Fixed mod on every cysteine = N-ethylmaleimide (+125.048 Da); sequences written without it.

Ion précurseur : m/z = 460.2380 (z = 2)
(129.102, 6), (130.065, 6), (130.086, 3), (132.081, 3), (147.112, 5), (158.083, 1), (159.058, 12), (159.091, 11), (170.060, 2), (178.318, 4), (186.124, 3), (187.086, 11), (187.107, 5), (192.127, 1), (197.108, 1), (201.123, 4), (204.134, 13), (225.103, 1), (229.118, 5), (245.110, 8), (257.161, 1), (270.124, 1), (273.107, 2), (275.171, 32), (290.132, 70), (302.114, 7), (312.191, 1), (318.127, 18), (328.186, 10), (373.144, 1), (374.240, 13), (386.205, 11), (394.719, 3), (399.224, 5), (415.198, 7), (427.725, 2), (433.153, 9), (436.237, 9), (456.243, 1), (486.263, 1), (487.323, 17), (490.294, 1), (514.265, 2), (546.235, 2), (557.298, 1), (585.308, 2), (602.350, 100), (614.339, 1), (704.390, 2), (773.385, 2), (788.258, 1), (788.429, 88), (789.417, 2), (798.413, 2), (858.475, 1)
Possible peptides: {"MWDLVAGK": "secure, 99%"}
PTMs: none; Precursor error: -2.0 ppm; Share of listed intensity explained: 84%; Neutral mass: 918.461 Da; Stretches of unproven order: none
Assignments:
(129.102, 6) (y1-H2O), (130.065, 6) (unknown), (130.086, 3) (y1-NH3), (132.081, 3) (unknown), (147.112, 5) (y1), (158.083, 1) (unknown), (159.058, 12) (unknown), (159.091, 11) (imm. W), (170.060, 2) (unknown), (178.318, 4) (unknown), (186.124, 3) (y2-H2O), (187.086, 11) (unknown), (187.107, 5) (y2-NH3), (192.127, 1) (unknown), (197.108, 1) (unknown), (201.123, 4) (int(DL-CO)), (204.134, 13) (y2), (225.103, 1) (unknown), (229.118, 5) (int(DL)), (245.110, 8) (unknown), (257.161, 1) (y3-H2O), (270.124, 1) (unknown), (273.107, 2) (unknown), (275.171, 32) (y3), (290.132, 70) (a2), (302.114, 7) (int(WD)), (312.191, 1) (unknown), (318.127, 18) (b2), (328.186, 10) (int(DLV)), (373.144, 1) (unknown), (374.240, 13) (y4), (386.205, 11) (y7-NH3^2), (394.719, 3) (y7^2), (399.224, 5) (int(DLVA)), (415.198, 7) (int(WDL)), (427.725, 2) (unknown), (433.153, 9) (b3), (436.237, 9) (unknown), (456.243, 1) (unknown), (486.263, 1) (unknown), (487.323, 17) (y5), (490.294, 1) (unknown), (514.265, 2) (int(WDLV)), (546.235, 2) (b4), (557.298, 1) (unknown), (585.308, 2) (unknown), (602.350, 100) (y6), (614.339, 1) (unknown), (704.390, 2) (unknown), (773.385, 2) (unknown), (788.258, 1) (unknown), (788.429, 88) (y7), (789.417, 2) (unknown), (798.413, 2) (unknown), (858.475, 1) (unknown)

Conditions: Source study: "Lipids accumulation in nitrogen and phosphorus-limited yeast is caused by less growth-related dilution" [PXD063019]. Organisms in this study: Yarrowia lipolytica and Rhodotorula toruloides. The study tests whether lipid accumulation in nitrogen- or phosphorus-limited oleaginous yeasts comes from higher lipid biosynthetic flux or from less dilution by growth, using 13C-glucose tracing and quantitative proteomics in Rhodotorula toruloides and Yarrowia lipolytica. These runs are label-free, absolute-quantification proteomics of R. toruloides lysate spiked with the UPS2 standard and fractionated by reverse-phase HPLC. Cryomilled cells lysed in SDS, reduced, NEM-alkylated, methanol-chloroform precipitated, UPS2 spiked, LysC/trypsin digested, medium-pH reverse-phase fractionated into 24 fractions; label-free DDA on nLC-1200 with Orbitrap Fusion Lumos, 90-min gradient. Conditions of this sample: strain: IFO0880; material: cells; method: label-free data-dependent acquisition, Orbitrap Fusion Lumos. Proteins were digested with trypsin. Fragmentation technique: HCD.